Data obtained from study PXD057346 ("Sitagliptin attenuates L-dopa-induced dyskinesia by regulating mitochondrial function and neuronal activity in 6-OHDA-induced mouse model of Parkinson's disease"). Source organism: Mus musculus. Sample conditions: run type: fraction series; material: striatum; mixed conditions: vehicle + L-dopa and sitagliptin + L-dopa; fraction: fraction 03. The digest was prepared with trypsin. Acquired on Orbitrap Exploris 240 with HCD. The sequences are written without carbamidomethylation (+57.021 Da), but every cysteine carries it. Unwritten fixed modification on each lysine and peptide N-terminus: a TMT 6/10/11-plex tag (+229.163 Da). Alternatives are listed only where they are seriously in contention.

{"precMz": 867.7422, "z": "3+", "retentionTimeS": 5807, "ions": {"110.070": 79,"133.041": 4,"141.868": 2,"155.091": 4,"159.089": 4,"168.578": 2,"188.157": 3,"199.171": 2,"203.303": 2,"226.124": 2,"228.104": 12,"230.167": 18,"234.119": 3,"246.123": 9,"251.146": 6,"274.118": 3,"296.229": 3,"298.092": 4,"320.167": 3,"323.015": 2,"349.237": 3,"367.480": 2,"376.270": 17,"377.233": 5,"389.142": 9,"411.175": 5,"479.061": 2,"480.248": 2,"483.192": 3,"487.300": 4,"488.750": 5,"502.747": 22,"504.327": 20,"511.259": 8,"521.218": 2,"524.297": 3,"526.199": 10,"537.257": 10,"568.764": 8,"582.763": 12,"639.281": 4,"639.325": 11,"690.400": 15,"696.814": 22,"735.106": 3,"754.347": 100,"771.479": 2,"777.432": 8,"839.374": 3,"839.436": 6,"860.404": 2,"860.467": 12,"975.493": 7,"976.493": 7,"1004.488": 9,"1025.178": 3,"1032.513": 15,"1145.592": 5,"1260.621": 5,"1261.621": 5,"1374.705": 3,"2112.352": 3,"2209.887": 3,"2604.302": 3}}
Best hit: FFDDLHCIDIGDM[+15.9949]SWQK
Match confidence: almost certain
Close rivals: nothing close
PTMs: oxidation on M13; Molecular formula: C111[13C]8H175N25[15N]2O34S2; Mass error: -15.3 ppm; Bonds covered: 12 of 16; Protein match: Rab9 effector protein with kelch motifs (Rabepk, Q8VCH5); Residues: 224-240; Residues the ladder does not order: L5-H6, I8-D9, I10-D12
Marked peaks: y1 +K (376.270), y2 +Q (504.327), y3 +W (690.400), y4 +S (777.432), b1 +F (377.233), b2 +F (524.297), b3 +D (639.325), b4 +D (754.347), b6 +LH (1004.488), b6²⁺ (502.747), b7²⁺ +C (582.763), b9²⁺ +ID (696.814), b12²⁺ +IGD (839.374), y2-NH3 (487.300), y5-CH4SO (860.467), y6-CH4SO (975.493), y7-CH4SO (1032.513), y8-CH4SO (1145.592), y9-CH4SO (1260.621), a1 (349.237), a6 (976.493), internal-CI-CO (246.123), internal-LH (251.146), internal-CI (274.118), internal-HC (298.092), internal-CID (389.142), internal-LHC (411.175), internal-DLHC (526.199), H immonium (110.070), C(cam) immonium (133.041), W immonium (159.089), whole tag (230.167), y9-CH4SO 13C (1261.621)